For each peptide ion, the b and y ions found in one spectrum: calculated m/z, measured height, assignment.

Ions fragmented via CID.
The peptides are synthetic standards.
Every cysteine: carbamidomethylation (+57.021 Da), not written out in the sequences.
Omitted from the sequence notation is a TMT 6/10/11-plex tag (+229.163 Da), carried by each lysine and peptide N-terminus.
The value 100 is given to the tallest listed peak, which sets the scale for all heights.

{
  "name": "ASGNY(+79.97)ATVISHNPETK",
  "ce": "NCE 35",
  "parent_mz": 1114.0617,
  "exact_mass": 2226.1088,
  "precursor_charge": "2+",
  "peakList": {"376.276": [19, "y1"],"388.239": [3, "b2"],"445.261": [2, "b3"],"477.323": [22, "y2"],"559.304": [7, "b4"],"577.822": [1, "y8²⁺"],"606.366": [4, "y3"],"627.356": [3, "y9²⁺"],"677.880": [1, "y10²⁺"],"703.419": [100, "y4"],"705.834": [22, "b11²⁺"],"713.399": [3, "y11²⁺"],"762.856": [3, "b12²⁺"],"802.333": [11, "b5"],"811.382": [2, "b13²⁺"],"817.462": [51, "y5"],"834.913": [1, "y12²⁺"],"873.371": [12, "b6"],"875.904": [4, "b14²⁺"],"891.935": [5, "y13²⁺"],"920.446": [5, "y14²⁺"],"926.427": [3, "b15²⁺"],"954.521": [23, "y6"],"963.962": [18, "y15²⁺"],"974.418": [8, "b7"],"1041.553": [92, "y7"],"1073.487": [38, "b8"],"1154.637": [57, "y8"],"1186.571": [63, "b9"],"1253.705": [16, "y9"],"1273.603": [3, "b10"],"1354.753": [13, "y10"],"1410.662": [13, "b11"],"1425.790": [10, "y11"],"1524.705": [63, "b12"],"1668.820": [4, "y12"],"1750.800": [13, "b14"],"1782.863": [2, "y13"],"1839.884": [5, "y14"],"1851.848": [6, "b15"],"1926.916": [5, "y15"]}
}

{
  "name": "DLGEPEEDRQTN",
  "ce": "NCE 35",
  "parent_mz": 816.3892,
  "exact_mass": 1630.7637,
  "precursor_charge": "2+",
  "peakList": {"345.197": [33, "b1"],"458.281": [13, "b2"],"515.303": [17, "b3"],"518.268": [30, "y4"],"633.295": [19, "y5"],"635.809": [23, "b9²⁺"],"644.345": [100, "b4"],"699.839": [8, "b10²⁺"],"741.398": [13, "b5"],"750.362": [20, "b11²⁺"],"762.338": [13, "y6"],"870.441": [26, "b6"],"988.433": [55, "y8"],"999.483": [32, "b7"],"1114.510": [60, "b8"],"1117.476": [4, "y9"],"1174.497": [12, "y10"],"1270.611": [19, "b9"],"1287.581": [20, "y11"]}
}

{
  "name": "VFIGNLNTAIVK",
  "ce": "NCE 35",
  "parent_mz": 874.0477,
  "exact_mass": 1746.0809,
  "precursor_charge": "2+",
  "peakList": {"329.239": [41, "b1"],"376.276": [64, "y1"],"475.344": [62, "y2"],"476.307": [81, "b2"],"588.428": [40, "y3"],"589.391": [67, "b3"],"646.413": [22, "b4"],"659.465": [22, "y4"],"709.932": [3, "y11²⁺"],"760.513": [72, "y5"],"987.640": [40, "y7"],"1088.630": [18, "b8"],"1101.683": [24, "y8"],"1158.704": [100, "y9"],"1159.667": [63, "b9"],"1271.788": [44, "y10"],"1272.751": [64, "b10"],"1371.820": [45, "b11"],"1418.857": [67, "y11"]}
}

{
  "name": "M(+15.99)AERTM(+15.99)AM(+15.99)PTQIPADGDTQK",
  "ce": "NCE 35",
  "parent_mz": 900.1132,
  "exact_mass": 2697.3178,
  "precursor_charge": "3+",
  "peakList": {"530.777": [28, "y8²⁺"],"605.382": [33, "y3"],"699.325": [17, "b10²⁺"],"763.354": [17, "b11²⁺"],"777.430": [78, "y5"],"819.896": [56, "b12²⁺"],"868.423": [11, "b13²⁺"],"892.457": [11, "y6"],"961.455": [39, "b15²⁺"],"963.494": [6, "y7"],"983.477": [6, "y16²⁺"],"1047.479": [11, "b17²⁺"],"1060.547": [100, "y8"],"1061.527": [39, "y17²⁺"],"1173.631": [6, "y9"],"1199.542": [6, "b8"],"1638.785": [6, "b12"]}
}